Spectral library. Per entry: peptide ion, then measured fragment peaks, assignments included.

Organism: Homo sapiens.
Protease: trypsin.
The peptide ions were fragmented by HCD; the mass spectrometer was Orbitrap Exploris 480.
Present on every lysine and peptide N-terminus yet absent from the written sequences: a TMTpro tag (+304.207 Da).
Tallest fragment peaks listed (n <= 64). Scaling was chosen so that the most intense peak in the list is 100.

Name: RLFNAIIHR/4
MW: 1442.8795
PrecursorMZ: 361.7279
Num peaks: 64
110.0716 43 imm(H)
112.0874 7 imm(R-NH3)
115.0867 5
116.0710 5
120.0810 20 imm(F)
122.0815 13
155.0930 5
156.0774 5
156.5927 4 y(2)²⁺
157.1089 7 y(1)-H2O
158.0929 8 y(1)-NH3
159.0852 5
161.0917 21
166.0615 7
175.1194 60 y(1)
175.1256 4
213.1351 6 y(3)²⁺
223.1559 4 IH-CO internal
231.1618 10 b(1)²⁺
239.1063 10
241.1022 21
241.1113 5
251.1507 9 IH internal
252.1462 9
259.1973 7
262.1189 4 FN internal
273.7069 5
277.0536 11
287.7041 6 b(2)²⁺
294.1679 5 y(2)-H2O
295.0643 8
295.1517 16 y(2)-NH3
305.2153 7 whole tag
312.1786 54 y(2)
321.2103 8
323.2260 15
326.0009 9
336.2213 4
344.0119 14
344.2122 7
347.2413 19
375.1517 4
395.7496 7
404.2628 45
409.7468 7 b(4)-NH3²⁺
418.2602 88 b(4)²⁺
425.2630 61 y(3)
439.7814 100
444.2893 4
453.7790 31 b(5)²⁺
496.3233 6
538.3466 5 y(4)
557.3741 10 b(2)-NH3
562.3515 4
681.3953 4
700.3741 16
704.4416 7 b(3)-NH3
718.4174 8
721.4291 4
722.4321 5
723.4340 6 y(6)
835.5096 6 b(4)
878.5516 5 a(5)
906.5505 4 b(5)
Estimated confidence: very strong, 99%

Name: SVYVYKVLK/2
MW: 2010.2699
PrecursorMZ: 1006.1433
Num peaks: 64
110.0711 5
136.0755 12 imm(Y)
138.0547 13
168.0654 6
186.0759 6
204.0861 12
227.1622 5
230.1698 29
232.1766 5
233.1797 14
239.1055 48
254.1166 5
261.0871 14
274.0921 7
283.0698 5
305.2136 22 whole tag
321.2089 5
388.2874 11
392.2462 18 b(1)
451.3189 53 y(1)
491.3143 20 b(2)
530.1635 5
548.3733 7
564.4023 33 y(2)
629.9202 11 y(5)²⁺
654.3767 31 b(3)
663.4711 24 y(3)
674.9080 10 b(6)²⁺
724.4423 18 b(7)²⁺
753.4440 35 b(4)
760.9864 10 y(7)²⁺
780.9852 30 b(8)²⁺
810.5227 7 y(8)²⁺
854.0378 14
887.0439 9
891.5590 5
916.5058 13 b(5)
924.5189 5
945.5715 8
954.5615 12
963.5494 22
975.2576 5
977.9388 5
988.0923 12
992.0495 6
997.0468 16
997.1325 25 precursor-H2O²⁺
1000.2327 6
1035.7406 5
1095.7693 18 y(4)
1258.8344 39 y(5)
1348.8094 28 b(6)
1357.9023 20 y(6)
1447.8773 40 b(7)
1520.9648 26 y(7)
1560.9618 40 b(8)
1620.0325 10 y(8)
1707.0762 11
1779.0940 8
1782.1096 22
1850.1396 34
1851.1366 100
1854.1519 40
1855.1509 69
Estimated confidence: very strong, 99%

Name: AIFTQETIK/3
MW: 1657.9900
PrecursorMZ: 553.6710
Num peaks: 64
110.0713 15
112.0758 4
120.0808 50 imm(F)
136.0758 6
161.0913 16
187.1440 10
195.0765 5
201.0873 4
201.1234 4
213.0868 7
219.0977 4
227.2689 5
230.1136 12 TQ internal
230.1703 14
231.1127 6
241.0820 4
258.1088 7 QE internal
281.1782 6
305.2145 19 whole tag
321.2094 69
323.2252 26
333.2096 26
335.2244 4
336.2162 4
341.1458 4
342.1295 4
346.2277 4
348.2568 11 a(1)
360.2247 17
368.7379 6
369.2291 8
376.2516 35 b(1)
388.2878 10
392.2469 5
398.2666 4
398.7681 6
424.2528 4
436.2724 8
451.3200 100 y(1)
461.3047 4
461.3409 5 a(2)
489.3357 69 b(2)
493.2931 4
496.3162 4
545.2916 5
564.4039 32 y(2)
579.3784 4
608.4076 7 a(3)
636.4044 59 b(3)
665.4519 20 y(3)
679.3572 22
719.4410 14 b(4)-H2O
737.4515 21 b(4)
752.4696 5
764.4456 4
776.4841 7 y(4)-H2O
792.4431 14
794.4955 12 y(4)
862.4503 7
865.5113 8 b(5)
906.4859 18
969.5482 6
994.5527 5 b(6)
1077.5912 6 b(7)-H2O
Estimated confidence: very strong, 99%

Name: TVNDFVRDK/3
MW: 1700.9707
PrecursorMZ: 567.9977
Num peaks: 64
110.0710 12
120.0805 23 imm(F)
136.0753 6
152.0562 5
161.0908 10
230.1695 25
232.1762 5
281.1773 5
305.2136 25 whole tag
321.2084 74
323.2242 18
333.2084 12
348.2552 6
388.2866 10
392.2451 4
406.2607 11 b(1)
451.3185 29 y(1)
457.2432 8
484.7947 50 y(5)²⁺
488.3182 6
505.3301 8 b(2)
540.2381 5
550.2983 11
566.3453 11 y(2)
619.3719 6 b(3)
626.3340 11 b(8)²⁺
635.3386 13
648.8625 4 y(8)²⁺
705.4184 15 y(3)-NH3
734.3978 43 b(4)
736.9067 10
762.4139 5
762.9122 9
764.4132 8
765.4212 11
770.9216 19
771.4217 75
772.9272 62
773.9308 100
785.9202 6
787.9281 5
804.4872 5 y(4)-NH3
813.4633 8
814.4661 10
881.4662 11 b(5)
974.5801 8
979.5980 6
1197.6533 4 y(7)
1368.6954 4
1369.6920 5
1374.7061 4
1381.7010 16
1383.7104 10
1384.7122 12
1385.7159 17
1386.7185 20
1387.7212 27
1389.7286 22
1391.7371 24
1413.7081 4
1414.7083 5
1415.7148 6
1417.7201 5
1419.7281 5
Estimated confidence: very strong, 99%

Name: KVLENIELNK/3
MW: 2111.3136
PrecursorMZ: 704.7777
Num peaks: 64
230.1687 32
232.1753 7
233.1788 11
305.2125 24 whole tag
312.6894 5
321.2071 36
323.2228 15
348.2541 16
369.2592 16 b(1)²⁺
388.2852 13
404.7958 7
418.7935 20 b(2)²⁺
424.2703 6
451.3169 26 y(1)
462.7803 6
475.3353 17 b(3)²⁺
539.8555 19 b(4)²⁺
565.3588 39 y(2)
582.8804 6
583.3840 6
596.8768 45 b(5)²⁺
597.3783 51 b(5)²⁺+i
639.4233 10
639.9232 14
653.4192 19 b(6)²⁺
653.9237 28 b(6)²⁺+i
678.4426 30 y(3)
695.9079 10
696.4149 23
699.1080 15
699.4328 38
717.9396 33 b(7)²⁺
718.4409 57 b(7)²⁺+i
774.4803 9 b(8)²⁺
774.9832 18
807.4838 31 y(4)
832.0031 10
836.5797 5 b(2)
905.0532 8
920.5667 9 y(5)
921.5734 9 y(5)+i
942.5781 16
968.0800 5
968.5783 12
976.5926 23
977.0904 76
978.5960 55
979.6000 100
1034.6116 9 y(6)
1035.6152 13
1078.7056 6 b(4)
1163.6487 7 y(7)
1164.6545 7 y(7)+i
1193.7482 6
1276.7367 6 y(8)
1277.7433 9 y(8)+i
1280.7539 5
1376.8074 8
1435.8763 10
1793.0369 17
1797.0608 11
1799.0673 13
1801.0715 12
1803.0768 17
Estimated confidence: very strong, 99%

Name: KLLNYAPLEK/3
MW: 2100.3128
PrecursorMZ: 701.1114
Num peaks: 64
183.1489 8 PL-CO internal
211.1438 5 PL internal
230.1699 13
233.1799 8
239.1056 4
261.0873 5
305.2139 9 whole tag
321.2089 16
369.2613 12 b(1)²⁺
388.2872 5
395.7529 10 y(4)²⁺
411.8059 5
425.8033 15 b(2)²⁺
451.3193 24 y(1)
468.3476 5
482.3453 19 b(3)²⁺
525.3694 5
539.3666 49 b(4)²⁺
580.3616 26 y(2)
606.9008 32
620.4000 4
620.8982 63 b(5)²⁺
630.3607 4
635.3801 4
642.4194 14
647.9044 4 b(6)-NH3²⁺
655.9156 3
656.4167 77 b(6)²⁺
692.4227 7
693.4449 13 y(3)
695.1107 4 precursor-H2O³⁺
695.4363 8 precursor-NH3³⁺
737.5154 6 b(1)
761.4852 5 b(8)²⁺
789.4962 3
790.4982 100 y(4)
826.0063 4 b(9)²⁺
850.5992 4 b(2)
861.5352 20 y(5)
899.0585 3
917.5894 3
936.5817 5
962.5824 3
963.6843 4 b(3)
970.5945 12
971.0942 35
973.1015 20
973.6036 31
1024.5988 7 y(6)
1077.7260 7 b(4)
1080.6520 4
1138.6403 8 y(7)
1151.6893 8
1155.7048 5
1156.7080 6
1212.7957 4 a(5)
1240.7902 9 b(5)
1251.7250 3 y(8)
1311.8270 15 b(6)
1779.0479 4
1781.0437 8
1789.0735 4
1791.0834 7
1793.0830 5
Estimated confidence: very strong, 99%